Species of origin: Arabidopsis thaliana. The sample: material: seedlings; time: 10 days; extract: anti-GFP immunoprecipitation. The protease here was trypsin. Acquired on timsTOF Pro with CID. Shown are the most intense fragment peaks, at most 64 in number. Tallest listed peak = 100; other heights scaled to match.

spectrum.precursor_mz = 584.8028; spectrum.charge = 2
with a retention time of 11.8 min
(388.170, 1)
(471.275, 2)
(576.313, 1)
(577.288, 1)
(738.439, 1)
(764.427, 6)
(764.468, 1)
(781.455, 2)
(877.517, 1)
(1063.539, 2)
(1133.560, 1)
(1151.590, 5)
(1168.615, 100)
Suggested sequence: NC(cam)LPGRPAQR (uncertain)
Neutral mass: 1167.591 Da
Peak annotations: 764.427 = y7-NH3 | 781.455 = y7 | 471.275 = y4 | 388.170 = b3 | 877.517 = y8-NH3